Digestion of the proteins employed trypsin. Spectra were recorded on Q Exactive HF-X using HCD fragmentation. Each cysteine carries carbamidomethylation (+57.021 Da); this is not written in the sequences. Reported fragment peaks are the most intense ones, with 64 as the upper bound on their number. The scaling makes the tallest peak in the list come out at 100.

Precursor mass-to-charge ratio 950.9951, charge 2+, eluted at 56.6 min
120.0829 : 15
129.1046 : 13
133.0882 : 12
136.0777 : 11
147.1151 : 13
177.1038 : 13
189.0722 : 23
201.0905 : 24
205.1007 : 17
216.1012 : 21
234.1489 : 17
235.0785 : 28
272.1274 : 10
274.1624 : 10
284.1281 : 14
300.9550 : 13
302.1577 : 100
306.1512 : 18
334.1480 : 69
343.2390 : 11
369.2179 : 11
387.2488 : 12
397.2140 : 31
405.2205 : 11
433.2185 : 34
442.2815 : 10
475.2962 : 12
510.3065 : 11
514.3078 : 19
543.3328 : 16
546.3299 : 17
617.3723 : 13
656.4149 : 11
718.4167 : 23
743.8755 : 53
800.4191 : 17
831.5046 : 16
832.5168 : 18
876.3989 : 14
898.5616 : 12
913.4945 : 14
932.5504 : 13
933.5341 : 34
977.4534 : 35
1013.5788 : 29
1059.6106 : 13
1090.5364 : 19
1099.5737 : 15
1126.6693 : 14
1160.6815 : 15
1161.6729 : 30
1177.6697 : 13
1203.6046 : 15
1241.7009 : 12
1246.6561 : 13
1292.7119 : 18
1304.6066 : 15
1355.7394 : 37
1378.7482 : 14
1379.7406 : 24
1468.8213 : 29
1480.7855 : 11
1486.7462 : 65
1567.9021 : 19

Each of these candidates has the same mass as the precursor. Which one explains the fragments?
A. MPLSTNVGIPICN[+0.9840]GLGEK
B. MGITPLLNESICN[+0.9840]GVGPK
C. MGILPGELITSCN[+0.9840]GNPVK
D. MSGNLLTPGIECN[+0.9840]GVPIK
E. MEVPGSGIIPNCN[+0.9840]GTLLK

Option: C; peptide: MGILPGELITSCN[+0.9840]GNPVK.

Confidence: secure
Assigned peaks:
ion	m/z
y(1)-H2O	129.1046
y(1)	147.1151
b(2)	189.0722
a(3)	274.1624
int PGE	284.1281
b(3)	302.1577
y(3)	343.2390
int LPGE	397.2140
y(5)	514.3078
y(14)²⁺	743.8755
y(15)²⁺	800.4191
y(8)	876.3989
y(9)	977.4534
y(10)	1090.5364
y(14)	1486.7462